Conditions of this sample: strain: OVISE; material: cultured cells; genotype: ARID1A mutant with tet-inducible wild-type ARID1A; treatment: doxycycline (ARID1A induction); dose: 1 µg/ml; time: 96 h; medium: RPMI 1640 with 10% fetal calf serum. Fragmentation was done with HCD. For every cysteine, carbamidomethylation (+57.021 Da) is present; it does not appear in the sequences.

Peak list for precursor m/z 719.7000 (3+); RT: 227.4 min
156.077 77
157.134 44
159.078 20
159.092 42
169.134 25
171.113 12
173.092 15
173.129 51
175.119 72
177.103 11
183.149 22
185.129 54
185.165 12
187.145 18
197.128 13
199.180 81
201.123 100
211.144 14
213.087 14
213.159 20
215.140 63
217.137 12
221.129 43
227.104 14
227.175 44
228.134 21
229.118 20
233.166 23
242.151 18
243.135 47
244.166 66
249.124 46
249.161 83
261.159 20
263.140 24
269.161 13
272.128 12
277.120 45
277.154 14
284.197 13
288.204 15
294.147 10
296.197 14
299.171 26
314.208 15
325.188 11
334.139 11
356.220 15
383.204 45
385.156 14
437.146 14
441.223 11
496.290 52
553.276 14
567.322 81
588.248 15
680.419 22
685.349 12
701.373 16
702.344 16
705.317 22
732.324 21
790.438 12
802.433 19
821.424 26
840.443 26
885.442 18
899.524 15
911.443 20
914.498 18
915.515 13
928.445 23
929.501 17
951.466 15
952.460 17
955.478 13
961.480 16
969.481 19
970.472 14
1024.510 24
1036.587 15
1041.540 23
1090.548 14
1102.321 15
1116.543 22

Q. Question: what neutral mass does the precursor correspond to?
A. The m/z less the proton mass (1.00728), all multiplied by 3, is 2156.078 Da.

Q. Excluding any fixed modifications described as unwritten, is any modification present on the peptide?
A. No modifications to list.

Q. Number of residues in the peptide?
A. Number of residues: 18.

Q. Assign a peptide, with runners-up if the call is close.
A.
#1 LLELCNQGLFECLALNLH: almost certain, 99%

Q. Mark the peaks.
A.
| m/z | ion |
|---|---|
| 567.322 | y5 |
| 199.180 | a2 |
| 156.077 | y1 |
| 496.290 | y4 |
| 383.204 | y3 |
| 227.175 | b2 |
| 840.443 | y7 |
| 299.171 | QGL internal |
| 1024.510 | b9-NH3 |
| 928.445 | b8 |
| 1041.540 | b9 |
| 1116.543 | y9 |
| 680.419 | y6 |
| 911.443 | b8-NH3 |
| 969.481 | y8 |
| 952.460 | y8-NH3 |
| 356.220 | b3 |
| 951.466 | y8-H2O |
| 437.146 | FEC internal |
| 269.161 | y2 |

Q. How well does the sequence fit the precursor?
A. From the calculated m/z, 719.6992, an error of +1.1 ppm follows.